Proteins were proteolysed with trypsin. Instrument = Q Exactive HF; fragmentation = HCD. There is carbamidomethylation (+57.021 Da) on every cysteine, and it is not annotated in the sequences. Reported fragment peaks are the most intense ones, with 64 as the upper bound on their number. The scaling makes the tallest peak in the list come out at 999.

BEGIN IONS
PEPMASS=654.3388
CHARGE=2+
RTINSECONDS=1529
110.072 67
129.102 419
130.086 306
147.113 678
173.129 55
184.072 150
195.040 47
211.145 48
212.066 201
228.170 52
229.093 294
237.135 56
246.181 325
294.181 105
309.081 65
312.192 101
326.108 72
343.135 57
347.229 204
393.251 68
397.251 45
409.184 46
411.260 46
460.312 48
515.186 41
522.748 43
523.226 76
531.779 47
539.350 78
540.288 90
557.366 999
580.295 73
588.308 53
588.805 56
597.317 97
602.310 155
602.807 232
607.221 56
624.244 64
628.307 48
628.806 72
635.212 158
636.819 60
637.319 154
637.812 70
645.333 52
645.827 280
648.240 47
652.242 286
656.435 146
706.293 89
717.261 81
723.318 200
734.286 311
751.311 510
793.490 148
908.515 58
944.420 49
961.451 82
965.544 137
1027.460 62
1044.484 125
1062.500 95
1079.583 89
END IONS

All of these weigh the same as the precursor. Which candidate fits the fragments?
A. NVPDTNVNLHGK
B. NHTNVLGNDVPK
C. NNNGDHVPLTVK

NNNGDHVPLTVK, candidate C. b and y ions matched in the spectrum: 2 for A, 2 for B and 19 for C.

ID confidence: high, 99%
Matched peaks: 147.11 is y1 +K | 246.18 is y2 +V | 347.23 is y3 +T | 460.31 is y4 +L | 557.37 is y5 +P | 656.44 is y6 +V | 793.49 is y7 +H | 397.25 is y7^2 | 908.52 is y8 +D | 965.54 is y9 +G | 1079.58 is y10 +N | 597.32 is y11^2 +N | 229.09 is b2 +NN | 343.14 is b3 +N | 515.19 is b5 +GD | 652.24 is b6 +H | 751.31 is b7 +V | 961.45 is b9 +PL | 1062.50 is b10 +T | 129.10 is y1-H2O | 130.09 is y1-NH3 | 228.17 is y2-H2O | 539.35 is y5-H2O | 531.78 is y10-NH3^2 | 588.31 is y11-H2O^2 | 588.81 is y11-NH3^2 | 212.07 is b2-NH3 | 326.11 is b3-NH3 | 635.21 is b6-NH3 | 734.29 is b7-NH3 | 944.42 is b9-NH3 | 1044.48 is b10-H2O | 522.75 is b10-H2O^2 | 624.24 is a6 | 723.32 is a7 | 645.33 is precursor-H2O^2 | 645.83 is precursor-NH3^2 | 211.15 is PL internal | 237.14 is HV internal | 294.18 is PLT-H2O internal | 312.19 is PLT internal | 409.18 is GDHV internal | 411.26 is VPLT internal | 110.07 is H immonium